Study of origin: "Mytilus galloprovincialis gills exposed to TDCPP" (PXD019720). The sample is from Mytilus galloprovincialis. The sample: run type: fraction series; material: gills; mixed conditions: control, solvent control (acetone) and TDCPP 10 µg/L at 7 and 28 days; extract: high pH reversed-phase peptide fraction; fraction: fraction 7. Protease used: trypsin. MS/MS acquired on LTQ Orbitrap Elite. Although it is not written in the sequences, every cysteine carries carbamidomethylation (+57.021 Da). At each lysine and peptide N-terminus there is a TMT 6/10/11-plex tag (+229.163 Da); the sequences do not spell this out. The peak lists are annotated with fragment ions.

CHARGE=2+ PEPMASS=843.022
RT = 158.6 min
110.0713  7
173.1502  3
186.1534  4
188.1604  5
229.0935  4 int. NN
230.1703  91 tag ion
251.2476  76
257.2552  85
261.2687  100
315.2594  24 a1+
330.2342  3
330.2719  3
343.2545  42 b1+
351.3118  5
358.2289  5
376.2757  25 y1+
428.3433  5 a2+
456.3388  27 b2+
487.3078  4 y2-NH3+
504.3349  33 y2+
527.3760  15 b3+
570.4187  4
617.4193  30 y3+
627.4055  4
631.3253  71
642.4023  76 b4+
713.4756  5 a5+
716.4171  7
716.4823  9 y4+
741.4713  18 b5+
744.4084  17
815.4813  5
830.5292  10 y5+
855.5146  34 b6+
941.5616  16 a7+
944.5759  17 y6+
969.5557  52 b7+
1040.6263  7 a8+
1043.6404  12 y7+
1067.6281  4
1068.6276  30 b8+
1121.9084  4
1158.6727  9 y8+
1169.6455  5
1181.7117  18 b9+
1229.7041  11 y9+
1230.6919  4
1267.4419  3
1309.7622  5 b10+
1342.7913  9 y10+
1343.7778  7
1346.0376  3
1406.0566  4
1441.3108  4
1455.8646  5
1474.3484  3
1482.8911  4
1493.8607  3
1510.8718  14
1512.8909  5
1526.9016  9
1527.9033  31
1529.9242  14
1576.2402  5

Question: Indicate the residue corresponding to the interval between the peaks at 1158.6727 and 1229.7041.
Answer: The gap is 71.0314, which matches alanine (A), residue mass 71.0371.

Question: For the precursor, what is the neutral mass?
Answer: The m/z less the proton mass (1.00728), all multiplied by 2, is 1684.029 Da.

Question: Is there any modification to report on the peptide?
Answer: No, nothing to report.

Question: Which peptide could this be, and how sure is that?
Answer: LLADVNNVIQK
Probability correct: 99%

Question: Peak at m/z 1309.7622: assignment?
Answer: The peak at m/z 1309.7622 is the ion b10+, which here means the first 10 residues (LLADVNNVIQ), charge 1+.

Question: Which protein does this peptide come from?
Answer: MAGUK p55 subfamily member 6 (MGAL_10B005294, A0A8B6DCW7), residues 75 to 85.

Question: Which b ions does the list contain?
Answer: b1, b2, b3, b4, b5, b6, b7, b8, b9 and b10.

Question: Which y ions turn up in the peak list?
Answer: y1, y2, y3, y4, y5, y6, y7, y8, y9 and y10.